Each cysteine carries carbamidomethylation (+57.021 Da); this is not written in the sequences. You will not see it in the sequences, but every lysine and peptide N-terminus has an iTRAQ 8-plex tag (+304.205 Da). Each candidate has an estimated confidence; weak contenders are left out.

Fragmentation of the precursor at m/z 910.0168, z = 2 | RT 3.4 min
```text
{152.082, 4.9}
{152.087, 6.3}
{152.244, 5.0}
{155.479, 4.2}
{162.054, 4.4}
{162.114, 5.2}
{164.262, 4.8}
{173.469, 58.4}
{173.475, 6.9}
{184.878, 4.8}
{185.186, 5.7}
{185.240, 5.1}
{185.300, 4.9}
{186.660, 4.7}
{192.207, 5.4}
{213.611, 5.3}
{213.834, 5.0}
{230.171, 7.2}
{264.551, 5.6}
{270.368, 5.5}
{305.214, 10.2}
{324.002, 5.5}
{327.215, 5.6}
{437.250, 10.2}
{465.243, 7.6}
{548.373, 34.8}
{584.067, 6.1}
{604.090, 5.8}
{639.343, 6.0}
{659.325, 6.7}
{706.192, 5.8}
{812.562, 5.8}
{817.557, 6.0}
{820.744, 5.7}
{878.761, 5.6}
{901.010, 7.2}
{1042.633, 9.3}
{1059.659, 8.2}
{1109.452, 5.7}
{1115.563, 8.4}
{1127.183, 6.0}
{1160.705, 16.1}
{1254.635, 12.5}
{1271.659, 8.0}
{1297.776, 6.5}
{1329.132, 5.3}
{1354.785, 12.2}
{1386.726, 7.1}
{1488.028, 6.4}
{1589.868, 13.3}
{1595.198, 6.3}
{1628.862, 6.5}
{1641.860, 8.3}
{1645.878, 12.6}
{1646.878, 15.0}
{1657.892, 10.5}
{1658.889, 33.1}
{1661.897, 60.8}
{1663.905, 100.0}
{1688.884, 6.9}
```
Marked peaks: y2 at 548.373; y4 at 817.557; y6 at 1059.659; y7 at 1160.705; y8 at 1297.776; y9 at 1354.785; b1 at 465.243; b3 at 659.325; b7 at 1115.563; b8 at 1271.659; y6-NH3 at 1042.633; b8-NH3 at 1254.635; a1 at 437.250; p-H2O^2 at 901.010; whole tag at 305.214
Interpretation: CGHTNQLRPK
Estimated probability: 99%
Alternatives: nothing close
PTMs: only the fixed ones
Molecular formula: C63[13C]14H131N25[15N]2O21S
Monoisotopic mass: 1818.0144 Da
Explained intensity: 24%
Backbone bonds with an ion: 7 of 9
Measured neutral mass: 1818.019 Da

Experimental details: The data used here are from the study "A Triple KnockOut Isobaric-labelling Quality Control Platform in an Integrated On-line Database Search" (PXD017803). The specimen is from Saccharomyces cerevisiae. Proteolysis: trypsin. Fragmentation method: HCD.